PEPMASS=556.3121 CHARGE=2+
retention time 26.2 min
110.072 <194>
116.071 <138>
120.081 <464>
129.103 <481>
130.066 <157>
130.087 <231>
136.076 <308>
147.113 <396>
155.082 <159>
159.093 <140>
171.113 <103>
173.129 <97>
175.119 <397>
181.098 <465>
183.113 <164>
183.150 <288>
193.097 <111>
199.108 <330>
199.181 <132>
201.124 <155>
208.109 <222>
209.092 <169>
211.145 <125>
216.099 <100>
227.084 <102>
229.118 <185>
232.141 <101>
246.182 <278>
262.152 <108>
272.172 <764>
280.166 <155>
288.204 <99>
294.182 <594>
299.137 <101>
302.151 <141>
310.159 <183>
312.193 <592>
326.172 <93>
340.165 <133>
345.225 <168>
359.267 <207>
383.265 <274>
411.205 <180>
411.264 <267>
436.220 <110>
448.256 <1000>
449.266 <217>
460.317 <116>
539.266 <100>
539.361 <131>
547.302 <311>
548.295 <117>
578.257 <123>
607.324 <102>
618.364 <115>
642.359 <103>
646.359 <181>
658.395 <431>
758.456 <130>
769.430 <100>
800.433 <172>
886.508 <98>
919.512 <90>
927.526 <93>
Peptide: QPVEPLPGFK, secure
PTMs: none
Calculated mass: 1110.6073 Da
Mass error: +2.1 ppm
Share of listed intensity explained: 37%
Bonds covered: 5 of 9
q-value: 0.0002
Stretches of unproven order: Q1-P2, V3-E4, P5-L6, P7-G8
Identified fragments:
110.072 <194> "n/a"
116.071 <138> "n/a"
120.081 <464> "imm. F"
129.103 <481> "y1-H2O"
130.066 <157> "n/a"
130.087 <231> "y1-NH3"
136.076 <308> "n/a"
147.113 <396> "y1"
155.082 <159> "n/a"
159.093 <140> "n/a"
171.113 <103> "n/a"
173.129 <97> "n/a"
175.119 <397> "n/a"
181.098 <465> "n/a"
183.113 <164> "n/a"
183.150 <288> "n/a"
193.097 <111> "n/a"
199.108 <330> "n/a"
199.181 <132> "n/a"
201.124 <155> "n/a"
208.109 <222> "b2-H2O"
209.092 <169> "b2-NH3"
211.145 <125> "n/a"
216.099 <100> "n/a"
227.084 <102> "n/a"
229.118 <185> "n/a"
232.141 <101> "n/a"
246.182 <278> "n/a"
262.152 <108> "n/a"
272.172 <764> "n/a"
280.166 <155> "n/a"
288.204 <99> "n/a"
294.182 <594> "y2"
299.137 <101> "n/a"
302.151 <141> "int(PGF)"
310.159 <183> "n/a"
312.193 <592> "n/a"
326.172 <93> "int(PVE)"
340.165 <133> "n/a"
345.225 <168> "n/a"
359.267 <207> "n/a"
383.265 <274> "n/a"
411.205 <180> "n/a"
411.264 <267> "n/a"
436.220 <110> "b4-H2O"
448.256 <1000> "y4"
449.266 <217> "n/a"
460.317 <116> "n/a"
539.266 <100> "n/a"
539.361 <131> "n/a"
547.302 <311> "parent-H2O++"
548.295 <117> "n/a"
578.257 <123> "n/a"
607.324 <102> "n/a"
618.364 <115> "n/a"
642.359 <103> "n/a"
646.359 <181> "b6-H2O"
658.395 <431> "y6"
758.456 <130> "n/a"
769.430 <100> "y7-H2O"
800.433 <172> "b8-H2O"
886.508 <98> "y8"
919.512 <90> "n/a"
927.526 <93> "n/a"

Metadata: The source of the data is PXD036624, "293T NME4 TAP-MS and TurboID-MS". Species sampled: Homo sapiens. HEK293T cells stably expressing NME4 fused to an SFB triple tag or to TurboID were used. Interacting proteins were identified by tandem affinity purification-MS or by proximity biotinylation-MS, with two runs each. Conditions of this sample: strain: HEK293T; material: cells; treatment: bait: NME4. For digestion, trypsin was used. Recorded with HCD fragmentation (instrument: Q Exactive HF).